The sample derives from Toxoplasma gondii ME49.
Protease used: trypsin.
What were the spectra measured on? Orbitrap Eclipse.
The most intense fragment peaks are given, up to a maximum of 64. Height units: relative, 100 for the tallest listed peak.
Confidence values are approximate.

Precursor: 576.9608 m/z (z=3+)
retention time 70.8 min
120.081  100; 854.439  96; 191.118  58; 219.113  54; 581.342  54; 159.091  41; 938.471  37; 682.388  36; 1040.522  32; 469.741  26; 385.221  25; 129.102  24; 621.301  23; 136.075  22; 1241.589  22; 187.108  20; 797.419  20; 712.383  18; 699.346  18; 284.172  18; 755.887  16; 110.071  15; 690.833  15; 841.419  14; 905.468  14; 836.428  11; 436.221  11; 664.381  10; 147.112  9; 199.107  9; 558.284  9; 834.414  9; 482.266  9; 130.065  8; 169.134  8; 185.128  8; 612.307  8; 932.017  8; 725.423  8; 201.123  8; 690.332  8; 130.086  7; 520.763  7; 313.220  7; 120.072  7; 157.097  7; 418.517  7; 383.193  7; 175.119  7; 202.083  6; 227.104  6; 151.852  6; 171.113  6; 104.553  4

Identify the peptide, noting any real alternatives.
1. FAIGVSNWGDTPVTHK, probability 99%

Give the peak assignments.
110.071 [Imm-H], 120.081 [Imm-F], 129.102 [y1-H2O], 130.086 [y1-NH3], 147.112 [y1], 157.097 [internal-GV], 159.091 [Imm-W], 171.113 [internal-IG], 185.128 [internal-AI], 187.108 [internal-VS], 191.118 [a2], 199.107 [internal-TP], 201.123 [internal-VT], 202.083 [internal-SN], 219.113 [b2], 284.172 [y2], 385.221 [y3], 520.763 [y9++], 581.342 [y5], 621.301 [y11++], 664.381 [y6-H2O], 682.388 [y6], 690.332 [y13-H2O++], 690.833 [y13-NH3++], 699.346 [y13++], 755.887 [y14++], 797.419 [y7], 836.428 [y8-H2O], 854.439 [y8], 1040.522 [y9], 1241.589 [y11]

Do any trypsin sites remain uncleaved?
No.